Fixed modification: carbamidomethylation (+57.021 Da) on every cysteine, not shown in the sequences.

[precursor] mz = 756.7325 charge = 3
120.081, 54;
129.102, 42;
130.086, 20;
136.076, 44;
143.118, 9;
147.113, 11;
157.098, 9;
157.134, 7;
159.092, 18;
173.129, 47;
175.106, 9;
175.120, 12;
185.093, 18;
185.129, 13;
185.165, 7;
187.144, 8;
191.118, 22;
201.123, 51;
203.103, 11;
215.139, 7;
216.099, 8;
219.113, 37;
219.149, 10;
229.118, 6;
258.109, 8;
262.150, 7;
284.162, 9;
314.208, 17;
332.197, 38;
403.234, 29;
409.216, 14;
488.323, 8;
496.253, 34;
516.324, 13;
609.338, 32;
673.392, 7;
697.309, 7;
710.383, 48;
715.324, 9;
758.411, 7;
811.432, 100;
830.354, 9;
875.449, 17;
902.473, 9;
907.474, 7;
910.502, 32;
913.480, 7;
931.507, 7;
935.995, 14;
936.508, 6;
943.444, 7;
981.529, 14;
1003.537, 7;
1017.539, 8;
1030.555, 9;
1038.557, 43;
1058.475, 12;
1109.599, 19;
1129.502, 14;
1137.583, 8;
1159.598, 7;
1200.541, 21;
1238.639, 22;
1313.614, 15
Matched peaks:
- y1, 175.120
- y2, 262.150
- y3, 409.216
- y4, 496.253
- y5, 609.338
- y6, 710.383
- y7, 811.432
- y8, 910.502
- y9, 981.529
- y10, 1038.557
- y11, 1109.599
- y12, 1238.639
- b2, 219.113
- b3, 332.197
- b4, 403.234
- b5, 516.324
- b10, 1030.555
- b11, 1159.598
- b9-H2O, 913.480
- a2, 191.118
- a5, 488.323
- int(GV-CO), 129.102
- int(GV), 157.098
- int(LA-CO), 157.134
- int(VT-CO), 173.129
- int(TT-CO), 175.106
- int(TT-H2O), 185.093
- int(LA), 185.129
- int(LT-CO), 187.144
- int(VT), 201.123
- int(TT), 203.103
- int(LT), 215.139
- int(VE), 229.118
- int(EQ), 258.109
- imm. F, 120.081
Candidate: AFLALTEQGVEAGAVTTLSFSR
Match confidence: 99%
Next best: none found
Molecular formula: C101H162N26O33
Cleavages seen: 16 of 21
Protein match: Serpin peptidase inhibitor, clade G (C1 inhibitor), member 1 (serping1, A0A8C4IUI1)
Location: 545-566
Neutral mass: 2267.176 Da
Order not shown by the fragments: A1-F2, T6-V10

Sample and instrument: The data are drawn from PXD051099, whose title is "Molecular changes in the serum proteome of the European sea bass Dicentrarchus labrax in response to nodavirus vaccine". Source species: Dicentrarchus labrax. Sample conditions: material: blood serum. Digestion: trypsin. The data come from Orbitrap Exploris 480.